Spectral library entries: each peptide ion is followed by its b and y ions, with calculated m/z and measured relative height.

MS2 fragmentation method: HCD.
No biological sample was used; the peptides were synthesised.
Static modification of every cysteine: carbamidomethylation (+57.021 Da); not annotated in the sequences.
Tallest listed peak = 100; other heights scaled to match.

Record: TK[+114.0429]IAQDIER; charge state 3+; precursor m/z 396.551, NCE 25
1. 532.2725   100 (y4+)
2. 304.1616   56 (y2+)
3. 417.2456   46 (y3+)
4. 457.2769   36 (b3+)
5. 344.1928   30 (b2+)
6. 528.3140   29 (b4+)
7. 660.3311   23 (y5+)
8. 771.3995   16 (b6+)
9. 175.1190   14 (y1+)
10. 731.3682   12 (y6+)
11. 264.6606   8 (b4++)
12. 209.1264   5 (y3++)
13. 656.3726   5 (b5+)
14. 328.6899   4 (b5++)
15. 386.2034   4 (b6++)
16. 330.6692   3 (y5++)
17. 844.4523   3 (y7+)
18. 266.6399   2 (y4++)
19. 422.7298   2 (y7++)
20. 229.1421   1 (b3++)
21. 366.1878   1 (y6++)
22. 543.7988   1 (y8++)

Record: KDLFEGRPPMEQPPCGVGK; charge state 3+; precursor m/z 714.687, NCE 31
1. 714.3604   100 (y7+)
2. 204.1343   62 (y2+)
3. 714.8506   55 (b12++)
4. 1007.4797   53 (y18++)
5. 893.4242   47 (y16++)
6. 949.9662   40 (y17++)
7. 819.8900   35 (y15++)
8. 755.3687   31 (y14++)
9. 244.1292   27 (b2+)
10. 1300.6354   20 (b11+)
11. 147.1128   18 (y1+)
12. 357.2133   18 (b3+)
13. 360.2242   18 (y4+)
14. 617.3076   18 (y6+)
15. 920.4294   15 (b16++)
16. 303.2027   11 (y3+)
17. 650.8214   11 (b11++)
18. 1296.6075   11 (y12+)
19. 648.8074   9 (y12++)
20. 763.3770   9 (b13++)
21. 1428.6940   9 (b12+)
22. 357.6838   7 (y7++)
23. 504.2816   7 (b4+)
24. 846.4468   7 (b7+)
25. 969.9637   7 (b17++)
26. 998.4744   7 (b18++)
27. 520.2548   5 (y5+)
28. 633.3243   5 (b5+)
29. 423.7271   4 (b7++)
30. 726.8580   4 (y13++)
31. 811.9034   4 (b14++)
32. 842.4189   4 (y8+)
33. 891.9188   4 (b15++)
34. 971.4615   4 (y9+)
35. 600.2810   2 (y11++)
36. 690.3457   2 (b6+)

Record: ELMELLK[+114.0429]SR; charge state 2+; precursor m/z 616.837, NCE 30
1. 617.3729   100 (y4+)
2. 730.4570   53 (y5+)
3. 859.4996   53 (y6+)
4. 990.5401   45 (y7+)
5. 504.2889   41 (y3+)
6. 243.1339   31 (b2+)
7. 262.1510   26 (y2+)
8. 175.1190   12 (y1+)
9. 374.1744   11 (b3+)
10. 495.7737   10 (y7++)
11. 503.2170   8 (b4+)

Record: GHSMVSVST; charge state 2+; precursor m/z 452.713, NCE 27
1. 207.0975   100 (y2+)
2. 120.0655   84 (y1+)
3. 599.2606   66 (b6+)
4. 698.3290   56 (b7+)
5. 512.2286   48 (b5+)
6. 195.0876   32 (b2+)
7. 785.3610   19 (b8+)
8. 413.1602   18 (b4+)
9. 282.1197   15 (b3+)
10. 393.1842   10 (b8++)
11. 300.1339   6 (b6++)
12. 349.6682   2 (b7++)
13. 306.1660   1 (y3+)

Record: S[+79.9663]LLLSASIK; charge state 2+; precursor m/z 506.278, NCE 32
1. 618.3821   100 (y6+)
2. 731.4662   51 (y7+)
3. 505.2980   50 (y5+)
4. 394.1738   14 (b3+)
5. 147.1128   11 (y1+)
6. 281.0897   8 (b2+)
7. 418.2660   8 (y4+)
8. 347.2289   7 (y3+)
9. 260.1969   5 (y2+)
10. 844.5502   5 (y8+)
11. 366.2367   4 (y7++)

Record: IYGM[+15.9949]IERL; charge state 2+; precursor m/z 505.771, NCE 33
1. 734.3865   100 (y6+)
2. 897.4499   40 (y7+)
3. 530.3297   20 (y4+)
4. 417.2456   18 (y3+)
5. 277.1547   13 (b2+)
6. 288.2030   11 (y2+)
7. 677.3651   10 (y5+)
8. 334.1761   8 (b3+)
9. 449.2286   8 (y7++)
10. 339.1862   4 (y5++)
11. 132.1019   2 (y1+)
12. 481.2115   2 (b4+)

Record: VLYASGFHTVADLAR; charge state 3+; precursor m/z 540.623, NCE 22
1. 704.3544   100 (y13++)
2. 213.1598   18 (b2+)
3. 622.8228   16 (y12++)
4. 587.3042   10 (y11++)
5. 760.8964   10 (y14++)
6. 376.2231   2 (b3+)
7. 543.7881   2 (y10++)
8. 359.2401   1 (y3+)
9. 545.3042   1 (y5+)
10. 745.4203   1 (y7+)
11. 882.4792   1 (y8+)

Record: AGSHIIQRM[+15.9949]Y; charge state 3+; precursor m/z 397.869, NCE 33
1. 726.3604   100 (y5+)
2. 613.2762   57 (y4+)
3. 839.4444   55 (y6+)
4. 353.1568   36 (b4+)
5. 488.7553   30 (y7++)
6. 466.2408   26 (b5+)
7. 182.0812   23 (y1+)
8. 485.2177   23 (y3+)
9. 560.7820   19 (y9++)
10. 129.0659   17 (b2+)
11. 216.0979   6 (b3+)
12. 432.2459   6 (b8++)
13. 579.3250   6 (b6+)
14. 329.1166   2 (y2+)

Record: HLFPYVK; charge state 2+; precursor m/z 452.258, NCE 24
1. 653.3657   100 (y5+)
2. 251.1503   76 (b2+)
3. 147.1128   72 (y1+)
4. 766.4498   47 (y6+)
5. 658.3348   46 (b5+)
6. 757.4032   44 (b6+)
7. 398.2187   30 (b3+)
8. 506.2973   21 (y4+)
9. 246.1812   18 (y2+)
10. 495.2714   7 (b4+)
11. 409.2445   4 (y3+)

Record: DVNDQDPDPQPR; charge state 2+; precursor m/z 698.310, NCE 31
1. 497.2831   100 (y4+)
2. 709.3628   59 (y6+)
3. 272.1717   28 (y2+)
4. 215.1026   23 (b2+)
5. 824.3897   15 (y7+)
6. 444.1725   11 (b4+)
7. 329.1456   10 (b3+)
8. 952.4483   7 (y8+)
9. 1067.4752   7 (y9+)
10. 1181.5182   6 (y10+)
11. 687.2580   4 (b6+)
12. 355.1850   3 (y6++)
13. 572.2311   3 (b5+)
14. 612.3100   3 (y5+)
15. 175.1190   2 (y1+)
16. 400.2303   2 (y3+)
17. 476.7278   1 (y8++)
18. 591.2627   1 (y10++)